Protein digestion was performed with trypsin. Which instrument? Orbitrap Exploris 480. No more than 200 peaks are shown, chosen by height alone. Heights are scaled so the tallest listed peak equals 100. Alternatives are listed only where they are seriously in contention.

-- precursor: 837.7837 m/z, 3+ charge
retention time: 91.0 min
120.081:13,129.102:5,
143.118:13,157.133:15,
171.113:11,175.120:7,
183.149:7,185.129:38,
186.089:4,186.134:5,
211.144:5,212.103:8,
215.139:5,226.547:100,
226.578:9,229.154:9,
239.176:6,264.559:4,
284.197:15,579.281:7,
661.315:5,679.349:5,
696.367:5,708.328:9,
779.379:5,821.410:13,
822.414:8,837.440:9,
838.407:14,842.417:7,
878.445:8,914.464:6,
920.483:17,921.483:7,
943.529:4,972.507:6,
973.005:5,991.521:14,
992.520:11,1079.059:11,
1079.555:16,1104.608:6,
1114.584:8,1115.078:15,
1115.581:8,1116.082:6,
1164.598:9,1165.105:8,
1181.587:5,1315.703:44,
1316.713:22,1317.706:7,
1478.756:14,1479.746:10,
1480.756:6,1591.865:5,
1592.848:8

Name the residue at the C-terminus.
Arginine (R)

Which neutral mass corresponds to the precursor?
Multiplying (m/z − 1.00728) by 3 gives a neutral mass of 2510.329 Da.

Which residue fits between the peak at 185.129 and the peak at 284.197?
Observed difference: 99.068. Matching residue: valine (V). Residue mass: 99.068.

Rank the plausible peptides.
IAVAGGVTGGHLYPNLAVLEEFQR
Match confidence: high

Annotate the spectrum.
[(120.081, "Imm-F"), (143.118, "int(AV-CO)"), (157.133, "a2"), (171.113, "int(AV)"), (175.120, "y1"), (185.129, "b2"), (186.089, "int(AGG)"), (186.134, "b2 M+1"), (212.103, "int(PN)"), (284.197, "b3"), (579.281, "y4"), (708.328, "y5"), (821.410, "y6"), (822.414, "y6 M+1"), (920.483, "b11"), (921.483, "b11 M+1"), (972.507, "y17 2+"), (973.005, "y17 2+ M+1"), (991.521, "y8"), (992.520, "y8 M+1"), (1079.059, "y20 2+"), (1079.555, "y20 2+ M+1"), (1104.608, "y9"), (1114.584, "y21 2+"), (1115.078, "y21 2+ M+1"), (1115.581, "y21 2+ M+2"), (1116.082, "y21 2+ M+3"), (1315.703, "y11"), (1316.713, "y11 M+1"), (1317.706, "y11 M+2"), (1478.756, "y12"), (1591.865, "b17")]

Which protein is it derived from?
UDP-N-acetylglucosamine--N-acetylmuramyl-(pentapeptide) pyrophosphoryl-undecaprenol N-acetylglucosamine transferase (murG, A0ABX5QST1), residues 14 to 37.

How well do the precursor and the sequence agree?
The deviation from the calculated m/z of 837.7833 is +0.4 ppm.